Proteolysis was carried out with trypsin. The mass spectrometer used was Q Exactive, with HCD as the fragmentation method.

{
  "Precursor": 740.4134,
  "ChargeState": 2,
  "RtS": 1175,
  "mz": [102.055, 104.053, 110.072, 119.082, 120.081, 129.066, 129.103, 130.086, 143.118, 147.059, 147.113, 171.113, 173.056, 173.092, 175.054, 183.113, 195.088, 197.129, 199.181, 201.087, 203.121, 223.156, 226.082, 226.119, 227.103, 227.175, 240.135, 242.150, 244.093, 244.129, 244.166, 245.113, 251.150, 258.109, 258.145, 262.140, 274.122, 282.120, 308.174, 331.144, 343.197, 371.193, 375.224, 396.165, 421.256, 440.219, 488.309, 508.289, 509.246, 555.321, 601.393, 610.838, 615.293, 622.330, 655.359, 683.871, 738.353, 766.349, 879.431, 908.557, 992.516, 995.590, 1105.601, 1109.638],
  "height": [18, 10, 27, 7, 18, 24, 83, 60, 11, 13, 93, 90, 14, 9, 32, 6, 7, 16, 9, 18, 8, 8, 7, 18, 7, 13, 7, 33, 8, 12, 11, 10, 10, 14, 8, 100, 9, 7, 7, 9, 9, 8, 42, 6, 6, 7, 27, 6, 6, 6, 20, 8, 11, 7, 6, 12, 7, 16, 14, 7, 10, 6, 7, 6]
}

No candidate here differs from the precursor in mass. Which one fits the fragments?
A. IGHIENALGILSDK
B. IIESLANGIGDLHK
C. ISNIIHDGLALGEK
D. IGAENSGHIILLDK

D: IGAENSGHIILLDK. The b and y ion matches total 7 for A, 3 for B, 2 for C and 19 for D.

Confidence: confident, 99%
Matched peaks: imm. E (102.055), imm. H (110.072), internal-GA (129.066), y1-H2O (129.103), y1-NH3 (130.086), a2 (143.118), y1 (147.113), b2 (171.113), internal-AE-CO (173.092), internal-GH (195.088), internal-II-CO (199.181), internal-AE (201.087), internal-HI-CO (223.156), internal-EN-H2O (226.082), internal-II (227.175), b3 (242.150), internal-EN (244.093), y2-H2O (244.129), y2-NH3 (245.113), internal-HI (251.150), internal-GAE (258.109), y2 (262.140), internal-SGH (282.120), internal-GHI (308.174), a4 (343.197), b4 (371.193), y3 (375.224), internal-NSGH (396.165), internal-GHII (421.256), b9(2+) (440.219), y4 (488.309), y10(2+) (555.321), y5 (601.393), y11-H2O(2+) (610.838), y12(2+) (655.359), y13(2+) (683.871), a8 (738.353), b8 (766.349), b9 (879.431), y8 (908.557), b10 (992.516), y9 (995.590), b11 (1105.601), y10 (1109.638)